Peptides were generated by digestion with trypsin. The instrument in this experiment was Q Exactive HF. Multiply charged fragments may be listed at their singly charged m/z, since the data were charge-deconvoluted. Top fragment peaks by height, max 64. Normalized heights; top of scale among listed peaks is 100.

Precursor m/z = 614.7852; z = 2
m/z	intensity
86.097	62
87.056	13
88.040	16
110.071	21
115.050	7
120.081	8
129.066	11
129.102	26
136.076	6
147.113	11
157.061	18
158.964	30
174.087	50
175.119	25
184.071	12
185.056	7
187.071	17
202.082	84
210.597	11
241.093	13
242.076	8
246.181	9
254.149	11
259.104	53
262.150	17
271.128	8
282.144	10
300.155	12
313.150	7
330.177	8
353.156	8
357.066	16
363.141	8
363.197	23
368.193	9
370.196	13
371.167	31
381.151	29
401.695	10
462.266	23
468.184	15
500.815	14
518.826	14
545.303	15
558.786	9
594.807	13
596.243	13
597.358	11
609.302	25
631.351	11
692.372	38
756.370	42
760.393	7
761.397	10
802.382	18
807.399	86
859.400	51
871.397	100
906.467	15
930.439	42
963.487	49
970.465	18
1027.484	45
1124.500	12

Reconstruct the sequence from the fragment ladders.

From precursor m/z 614.7852 and charge 2+, the neutral mass comes to 1227.556 Da.

Starting from water plus a proton (19.018), the y series reads from the C-terminus:
y1 175.119: +156.101 = R
y2 262.150: +87.031 = S
y3 363.197: +101.047 = T
y4 462.266: +99.069 = V
y5 609.302: +147.036 = M(+15.99)
y6 756.370: +147.068 = F
y7 871.397: +115.027 = D
y8 970.465: +99.068 = V
y9 1027.484: +57.019 = G
Remainder from the last y ion to MH+: 201.08 = perhaps N + S (order unknown)

b ladder, read from the N-terminal end, beginning with a proton (1.007):
b2 202.082: +201.075 = perhaps N + S (order unknown)
b3 259.104: +57.022 = G

Reading, N- to C-terminus: <201.075>GVDFM[+15.9949]VTSR (unresolved stretches are given as masses).

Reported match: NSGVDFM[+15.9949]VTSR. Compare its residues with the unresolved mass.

NS accounts for the 201.075 gap (calc. 201.075).
The whole peptide comes to 1227.555 Da, against 1227.556 measured.

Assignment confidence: 0.99
Peak assignments:
- 87.056: a1
- 88.040: imm(D)
- 120.081: imm(F)
- 174.087: a2
- 175.119: y1
- 184.071: b2-H2O
- 185.056: b2-NH3
- 202.082: b2
- 241.093: b3-H2O
- 242.076: b3-NH3
- 259.104: b3
- 262.150: y2
- 363.197: y3
- 462.266: y4
- 545.303: y5-CH4SO
- 609.302: y5
- 692.372: y6-CH4SO
- 756.370: y6
- 807.399: y7-CH4SO
- 871.397: y7
- 906.467: y8-CH4SO
- 963.487: y9-CH4SO
- 970.465: y8
- 1027.484: y9